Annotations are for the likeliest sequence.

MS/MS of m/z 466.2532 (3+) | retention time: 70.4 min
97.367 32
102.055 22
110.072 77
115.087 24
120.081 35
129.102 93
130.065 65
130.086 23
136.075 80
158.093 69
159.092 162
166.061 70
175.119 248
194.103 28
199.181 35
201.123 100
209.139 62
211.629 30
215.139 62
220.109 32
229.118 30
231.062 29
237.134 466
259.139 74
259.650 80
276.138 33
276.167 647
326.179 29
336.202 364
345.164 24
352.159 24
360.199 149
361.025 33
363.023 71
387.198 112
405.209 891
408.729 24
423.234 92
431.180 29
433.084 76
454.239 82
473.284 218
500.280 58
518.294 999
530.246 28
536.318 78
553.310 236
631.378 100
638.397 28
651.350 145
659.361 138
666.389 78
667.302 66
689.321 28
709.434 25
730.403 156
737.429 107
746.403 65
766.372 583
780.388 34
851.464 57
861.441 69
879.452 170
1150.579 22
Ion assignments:
m/z 102.055: imm. E
m/z 110.072: imm. H
m/z 158.093: y1-NH3
m/z 175.119: y1
m/z 194.103: y3-H2O++
m/z 201.123: int SL
m/z 209.139: a2
m/z 229.118: int LD
m/z 231.062: int DD
m/z 237.134: b2
m/z 259.139: y2-NH3
m/z 259.650: y4++
m/z 276.167: y2
m/z 326.179: b6++
m/z 336.202: b3
m/z 387.198: y3-H2O
m/z 405.209: y3
m/z 423.234: b4
m/z 431.180: int SLDD
m/z 500.280: y4-H2O
m/z 518.294: y4
m/z 536.318: b5
m/z 631.378: y5
m/z 651.350: b6
m/z 746.403: y6
m/z 766.372: b7
m/z 851.464: a8
m/z 879.452: b8
Leading candidate: VHVSLDDLLETR (0.99)
Monoisotopic mass: 1395.7358 Da | Mass error: +1.4 ppm | Explained intensity: 70% | Bond coverage: 10 of 11 | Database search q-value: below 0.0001 | Precursor neutral mass: 1395.738 Da

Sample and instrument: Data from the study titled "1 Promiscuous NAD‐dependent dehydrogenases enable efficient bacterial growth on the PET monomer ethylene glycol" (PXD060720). The biological source of the sample is Paracoccus denitrificans SD1. Sample details: material: cells. Proteolytic enzyme: trypsin. Fragment spectra were generated by HCD and measured on Orbitrap Exploris 480.